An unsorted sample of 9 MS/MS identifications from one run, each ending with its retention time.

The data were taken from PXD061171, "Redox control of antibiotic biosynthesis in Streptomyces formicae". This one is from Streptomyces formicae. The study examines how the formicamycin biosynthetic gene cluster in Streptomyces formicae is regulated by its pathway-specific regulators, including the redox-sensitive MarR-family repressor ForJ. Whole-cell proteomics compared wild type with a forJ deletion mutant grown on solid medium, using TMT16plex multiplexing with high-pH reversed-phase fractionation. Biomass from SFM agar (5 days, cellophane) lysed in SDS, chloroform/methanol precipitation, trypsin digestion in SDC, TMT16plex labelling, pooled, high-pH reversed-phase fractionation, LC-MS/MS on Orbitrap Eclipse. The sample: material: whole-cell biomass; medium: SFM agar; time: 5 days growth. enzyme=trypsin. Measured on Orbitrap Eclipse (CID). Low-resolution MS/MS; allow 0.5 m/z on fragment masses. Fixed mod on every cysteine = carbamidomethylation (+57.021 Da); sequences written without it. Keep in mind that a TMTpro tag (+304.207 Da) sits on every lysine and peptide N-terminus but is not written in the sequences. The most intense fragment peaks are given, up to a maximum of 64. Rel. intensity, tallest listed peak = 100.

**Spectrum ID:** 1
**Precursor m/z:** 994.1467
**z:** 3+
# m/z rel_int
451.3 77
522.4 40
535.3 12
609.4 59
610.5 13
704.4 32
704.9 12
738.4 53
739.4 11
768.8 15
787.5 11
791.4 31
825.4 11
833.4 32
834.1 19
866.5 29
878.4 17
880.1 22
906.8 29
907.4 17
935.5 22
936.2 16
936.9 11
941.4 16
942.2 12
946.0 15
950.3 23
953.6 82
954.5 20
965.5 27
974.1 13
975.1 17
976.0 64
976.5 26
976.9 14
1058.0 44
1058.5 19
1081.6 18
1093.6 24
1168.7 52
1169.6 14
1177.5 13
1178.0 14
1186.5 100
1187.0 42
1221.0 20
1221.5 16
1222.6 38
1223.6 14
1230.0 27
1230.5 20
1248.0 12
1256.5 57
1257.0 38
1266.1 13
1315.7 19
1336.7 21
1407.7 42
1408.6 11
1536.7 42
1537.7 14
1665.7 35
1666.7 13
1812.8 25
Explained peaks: 451.3: y1 +K; 522.4: y2 +A; 609.4: y3 +S; 738.4: y4 +E; 866.5: y5 +Q; 953.6: y6 +S; 1081.6: y7 +Q; 1168.7: y8 +S; 1315.7: y9 +F; 787.5: y11²⁺ +EE; 880.1: y13²⁺ +NA; 535.3: b2 +TE; 791.4: b4 +QQ; 878.4: b5 +S; 965.5: b6 +S; 1093.6: b7 +Q; 1222.6: b8 +E; 1336.7: b9 +N; 1407.7: b10 +A; 704.4: b10²⁺; 1536.7: b11 +E; 768.8: b11²⁺; 1665.7: b12 +E; 833.4: b12²⁺; 1812.8: b13 +F; 906.8: b13²⁺; 1058.0: b16²⁺ +SQS; 1186.5: b18²⁺ +QE; 1230.0: b19²⁺ +S; 941.4: b14-H2O²⁺; 1221.0: b19-H2O²⁺; 1256.5: b20-H2O²⁺; 935.5: y14-H2O²⁺ or y6-H2O; 610.5: y3 isotope; 739.4: y4 isotope; 954.5: y6 isotope; 1169.6: y8 isotope; 1408.6: b10 isotope; 1537.7: b11 isotope; 1666.7: b12 isotope
Putative peptide: TEQQSSQENAEEFSQSQESAK (99%)
Elution time: 49.5 minutes

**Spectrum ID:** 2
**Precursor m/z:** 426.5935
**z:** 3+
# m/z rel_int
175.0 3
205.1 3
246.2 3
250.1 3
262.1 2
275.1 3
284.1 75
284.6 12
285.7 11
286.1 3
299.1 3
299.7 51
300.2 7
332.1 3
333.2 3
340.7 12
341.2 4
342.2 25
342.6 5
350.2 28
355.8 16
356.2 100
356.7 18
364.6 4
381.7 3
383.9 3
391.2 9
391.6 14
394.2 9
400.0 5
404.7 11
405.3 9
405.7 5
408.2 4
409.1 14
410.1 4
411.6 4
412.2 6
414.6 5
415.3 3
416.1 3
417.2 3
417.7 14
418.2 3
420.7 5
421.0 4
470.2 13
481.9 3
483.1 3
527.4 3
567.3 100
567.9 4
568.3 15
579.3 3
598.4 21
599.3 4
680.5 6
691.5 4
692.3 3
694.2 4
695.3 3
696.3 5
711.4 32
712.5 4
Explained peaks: 470.2: y4; 567.3: y5 +P; 284.1: y5²⁺; 340.7: y6²⁺ +I; 598.4: b3 +HGV; 299.7: b3²⁺; 711.4: b4 +I; 356.2: b4²⁺; 404.7: b5²⁺ +P; 599.3: b3 isotope; 712.5: b4 isotope
Putative peptide: HGVIPPTPR (99%)
Elution time: 46.6 minutes

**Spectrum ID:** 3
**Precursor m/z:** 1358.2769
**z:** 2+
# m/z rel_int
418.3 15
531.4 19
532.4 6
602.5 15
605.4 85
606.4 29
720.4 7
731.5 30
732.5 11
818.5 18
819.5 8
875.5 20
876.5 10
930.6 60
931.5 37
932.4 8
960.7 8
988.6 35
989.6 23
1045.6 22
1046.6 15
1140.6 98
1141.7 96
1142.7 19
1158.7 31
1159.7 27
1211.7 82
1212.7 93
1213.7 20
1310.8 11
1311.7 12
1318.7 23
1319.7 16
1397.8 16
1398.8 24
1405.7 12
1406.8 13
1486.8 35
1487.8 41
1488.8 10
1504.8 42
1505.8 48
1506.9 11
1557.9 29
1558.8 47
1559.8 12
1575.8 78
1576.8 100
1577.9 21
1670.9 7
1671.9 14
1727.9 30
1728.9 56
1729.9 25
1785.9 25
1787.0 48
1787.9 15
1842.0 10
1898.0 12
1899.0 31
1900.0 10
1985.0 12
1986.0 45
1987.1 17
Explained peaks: 605.4: y5; 720.4: y6 +D; 930.6: y8 +PL; 1140.6: y10 +PL; 1211.7: y11 +A; 1310.8: y12 +V; 1397.8: y13 +S; 1557.9: y14 +C; 1670.9: y15 +L; 1727.9: y16 +G; 1898.0: y18 +GL; 1985.0: y19 +S; 418.3: b1 +L; 531.4: b2 +L; 602.5: b3 +A; 731.5: b4 +E; 818.5: b5 +S; 875.5: b6 +G; 988.6: b7 +L; 1045.6: b8 +G; 1158.7: b9 +L; 1318.7: b10 +C; 1405.7: b11 +S; 1504.8: b12 +V; 1575.8: b13 +A; 1785.9: b15 +PL; 1486.8: b12-H2O; 960.7: a7; 532.4: b2 isotope; 732.5: b4 isotope; 819.5: b5 isotope; 876.5: b6 isotope; 931.5: y8 isotope; 989.6: b7 isotope; 1046.6: b8 isotope; 1159.7: b9 isotope; 1319.7: b10 isotope; 1406.8: b11 isotope; 1505.8: b12 isotope
Putative peptide: LLAESGLGLCSVAPLPLDGFLLR (99%)
Elution time: 112.2 minutes

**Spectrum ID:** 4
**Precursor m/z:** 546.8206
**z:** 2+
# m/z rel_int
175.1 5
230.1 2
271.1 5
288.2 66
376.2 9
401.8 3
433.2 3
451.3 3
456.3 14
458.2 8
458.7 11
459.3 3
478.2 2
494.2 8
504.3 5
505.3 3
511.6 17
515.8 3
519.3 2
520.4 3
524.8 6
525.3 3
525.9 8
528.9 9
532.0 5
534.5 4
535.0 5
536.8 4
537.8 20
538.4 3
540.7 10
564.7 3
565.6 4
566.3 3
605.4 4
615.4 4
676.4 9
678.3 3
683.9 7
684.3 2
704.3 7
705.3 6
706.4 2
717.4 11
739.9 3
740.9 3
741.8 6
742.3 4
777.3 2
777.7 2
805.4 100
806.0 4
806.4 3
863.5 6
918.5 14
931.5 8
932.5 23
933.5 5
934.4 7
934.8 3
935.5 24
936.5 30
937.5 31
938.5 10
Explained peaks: 175.1: y1 +R; 288.2: y2 +L; 717.4: y7; 376.2: b1 +A; 433.2: b2 +G; 504.3: b3 +A; 605.4: b4 +T; 676.4: b5 +A; 805.4: b6 +E; 918.5: b7 +L; 271.1: y2-NH3; 537.8: parent-H2O²⁺
Putative peptide: AGATAELR (99%)
Elution time: 43.2 minutes

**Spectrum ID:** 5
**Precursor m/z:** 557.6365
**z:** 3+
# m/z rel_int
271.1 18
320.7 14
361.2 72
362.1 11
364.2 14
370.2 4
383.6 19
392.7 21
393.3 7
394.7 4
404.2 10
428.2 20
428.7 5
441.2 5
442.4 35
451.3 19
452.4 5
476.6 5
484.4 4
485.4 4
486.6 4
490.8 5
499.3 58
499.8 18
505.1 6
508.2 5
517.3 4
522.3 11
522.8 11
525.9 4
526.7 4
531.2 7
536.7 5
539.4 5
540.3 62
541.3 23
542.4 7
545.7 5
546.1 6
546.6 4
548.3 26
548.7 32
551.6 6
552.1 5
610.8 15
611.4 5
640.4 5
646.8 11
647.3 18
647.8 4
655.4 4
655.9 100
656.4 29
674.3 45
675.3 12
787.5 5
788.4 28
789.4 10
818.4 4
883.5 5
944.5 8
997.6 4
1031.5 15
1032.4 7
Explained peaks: 361.2: y2 +WR; 674.3: y5 +PTD; 788.4: y6 +N; 394.7: y6²⁺; 944.5: y8 +GV; 1031.5: y9 +S; 404.2: b1 +V; 271.1: b2²⁺ +H; 640.4: b3 +V; 320.7: b3²⁺; 364.2: b4²⁺ +S; 392.7: b5²⁺ +G; 883.5: b6 +V; 442.4: b6²⁺; 997.6: b7 +N; 499.3: b7²⁺; 548.3: b8²⁺ +P; 655.9: b10²⁺ +TD; 646.8: b10-H2O²⁺; 362.1: y2 isotope; 675.3: y5 isotope; 789.4: y6 isotope; 1032.4: y9 isotope
Putative peptide: VHVSGVNPTDWR (99%)
Elution time: 62.4 minutes

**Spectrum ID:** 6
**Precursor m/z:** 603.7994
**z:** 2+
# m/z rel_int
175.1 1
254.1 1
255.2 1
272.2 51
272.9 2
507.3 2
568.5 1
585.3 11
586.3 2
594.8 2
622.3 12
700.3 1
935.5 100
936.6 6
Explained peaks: 175.1: y1 +R; 272.2: y2 +P; 585.3: y5 +TPD; 700.3: y6 +D; 507.3: b2 +SD; 622.3: b3 +D; 935.5: b6 +TPD; 254.1: y2-H2O; 255.2: y2-NH3; 594.8: parent-H2O²⁺; 586.3: y5 isotope; 936.6: b6 isotope
Putative peptide: SDDTPDPR (99%)
Elution time: 32.5 minutes

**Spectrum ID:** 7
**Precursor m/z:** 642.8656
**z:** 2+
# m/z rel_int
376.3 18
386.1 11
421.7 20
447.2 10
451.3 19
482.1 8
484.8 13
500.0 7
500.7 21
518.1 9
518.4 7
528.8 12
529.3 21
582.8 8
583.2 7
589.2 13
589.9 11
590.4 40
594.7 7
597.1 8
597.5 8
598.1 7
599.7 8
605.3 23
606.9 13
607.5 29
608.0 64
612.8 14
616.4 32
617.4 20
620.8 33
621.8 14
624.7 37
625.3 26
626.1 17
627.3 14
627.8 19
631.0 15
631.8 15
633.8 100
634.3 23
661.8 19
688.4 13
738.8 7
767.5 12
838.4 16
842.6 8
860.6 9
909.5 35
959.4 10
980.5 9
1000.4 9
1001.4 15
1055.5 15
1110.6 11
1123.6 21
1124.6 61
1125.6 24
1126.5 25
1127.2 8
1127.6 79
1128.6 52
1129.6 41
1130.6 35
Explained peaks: 597.5: y5; 767.5: y7 +VA; 838.4: y8 +A; 909.5: y9 +A; 376.3: b1 +A; 447.2: b2 +A; 518.4: b3 +A; 688.4: b5 +VA; 860.6: b7 +TA; 1110.6: b9 +YS; 842.6: b7-H2O; 633.8: parent-H2O²⁺
Putative peptide: AAAVATAYSR (99%)
Elution time: 49.5 minutes

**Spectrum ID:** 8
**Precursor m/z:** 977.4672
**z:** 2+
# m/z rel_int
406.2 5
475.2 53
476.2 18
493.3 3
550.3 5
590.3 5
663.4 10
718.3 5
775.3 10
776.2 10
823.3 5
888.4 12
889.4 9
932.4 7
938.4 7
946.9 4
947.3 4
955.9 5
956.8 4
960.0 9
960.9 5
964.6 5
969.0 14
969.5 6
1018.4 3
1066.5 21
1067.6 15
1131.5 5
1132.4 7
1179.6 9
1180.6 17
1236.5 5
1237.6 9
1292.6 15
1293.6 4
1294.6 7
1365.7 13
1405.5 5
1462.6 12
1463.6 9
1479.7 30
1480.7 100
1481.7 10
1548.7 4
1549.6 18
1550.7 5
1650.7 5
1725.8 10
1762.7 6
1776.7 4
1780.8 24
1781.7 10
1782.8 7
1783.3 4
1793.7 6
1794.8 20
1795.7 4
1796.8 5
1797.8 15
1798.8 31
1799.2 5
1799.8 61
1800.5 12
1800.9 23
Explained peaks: 475.2: y4; 590.3: y5 +D; 718.3: y7 +GA; 775.3: y8 +G; 888.4: y9 +L; 1131.5: y11 +NE; 1548.7: y15; 406.2: b1 +T; 493.3: b2 +S; 550.3: b3 +G; 663.4: b4 +L; 823.3: b5 +C; 1066.5: b7 +NE; 1179.6: b8 +L; 1236.5: b9 +G; 1293.6: b10 +G; 1479.7: b12 +AD; 1462.6: b12-NH3; 1762.7: b15-NH3; 476.2: y4 isotope; 1067.6: b7 isotope; 1463.6: b12-NH3 isotope
Putative peptide: TSGLCNELGGADGQDR (99%)
Elution time: 53.2 minutes

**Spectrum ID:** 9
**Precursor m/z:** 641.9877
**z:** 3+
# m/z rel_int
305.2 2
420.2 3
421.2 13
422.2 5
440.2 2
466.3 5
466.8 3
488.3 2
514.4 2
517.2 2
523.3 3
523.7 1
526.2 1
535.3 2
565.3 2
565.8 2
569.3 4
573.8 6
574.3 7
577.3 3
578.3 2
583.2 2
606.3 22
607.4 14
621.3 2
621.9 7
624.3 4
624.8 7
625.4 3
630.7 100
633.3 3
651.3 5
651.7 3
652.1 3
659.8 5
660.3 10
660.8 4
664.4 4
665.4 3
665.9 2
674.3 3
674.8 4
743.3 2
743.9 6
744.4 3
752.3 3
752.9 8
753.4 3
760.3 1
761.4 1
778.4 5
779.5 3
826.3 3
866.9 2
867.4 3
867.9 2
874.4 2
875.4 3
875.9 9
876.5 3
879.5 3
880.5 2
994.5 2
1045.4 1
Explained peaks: 421.2: y3 +FVR; 577.3: y5 +GV; 664.4: y6 +S; 778.4: y7 +N; 879.5: y8 +T; 660.3: y13²⁺; 420.2: b1 +D; 535.3: b2 +D; 606.3: b3 +A; 874.4: b6 +PGN; 523.3: b8²⁺ +GN; 630.7: b10²⁺ +TN; 674.3: b11²⁺ +S; 875.9: b15²⁺; 422.2: y3 isotope; 779.5: y7 isotope
Putative peptide: DDAPGNGNTNSGVFVR (99%)
Elution time: 50.5 minutes